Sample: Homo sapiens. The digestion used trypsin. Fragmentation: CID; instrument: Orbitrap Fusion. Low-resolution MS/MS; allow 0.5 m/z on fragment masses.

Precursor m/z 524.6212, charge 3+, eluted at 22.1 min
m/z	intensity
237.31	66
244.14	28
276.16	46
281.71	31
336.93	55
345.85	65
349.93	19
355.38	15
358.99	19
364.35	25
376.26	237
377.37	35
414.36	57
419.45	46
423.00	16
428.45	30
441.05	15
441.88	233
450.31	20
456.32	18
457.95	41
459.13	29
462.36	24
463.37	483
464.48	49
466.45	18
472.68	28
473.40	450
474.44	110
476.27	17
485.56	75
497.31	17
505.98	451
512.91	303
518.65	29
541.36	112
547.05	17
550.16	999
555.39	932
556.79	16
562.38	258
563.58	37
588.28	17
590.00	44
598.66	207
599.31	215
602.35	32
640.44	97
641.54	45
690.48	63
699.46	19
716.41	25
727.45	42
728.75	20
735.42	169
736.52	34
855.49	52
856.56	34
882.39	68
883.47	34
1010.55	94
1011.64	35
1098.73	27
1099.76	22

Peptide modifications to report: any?
Yes, as follows: a TMT 6/10/11-plex tag on the N-terminus and a TMT 6/10/11-plex tag on K9.

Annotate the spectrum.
{"y1": 376.26, "y2": 463.37, "y3": 562.38, "y3(2+)": 281.71, "y4": 690.48, "y4(2+)": 345.85, "y5(2+)": 419.45, "y7": 1098.73, "y7(2+)": 550.16, "b3": 588.28, "b4": 735.42, "b5": 882.39, "b5(2+)": 441.88, "b6": 1010.55, "b6(2+)": 505.98, "b7(2+)": 555.39, "b8(2+) or y8-H2O(2+)": 598.66, "y1+i": 377.37, "y2+i": 464.48, "y3+i": 563.58, "b4+i": 736.52, "b5+i": 883.47, "b6+i": 1011.64, "y7+i": 1099.76}

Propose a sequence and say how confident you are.
[+229.1629]-EDNFFQVSK[+229.1629]
Reliability: 99%

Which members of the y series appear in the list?
y1, y2, y3, y4, y5 and y7.

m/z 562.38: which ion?
The signal at m/z 562.38 is annotated y3: the last 3 residues (VSK), charge 1+.

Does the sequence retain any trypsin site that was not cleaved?
Count: 0.

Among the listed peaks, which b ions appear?
b3, b4, b5, b6 and b7.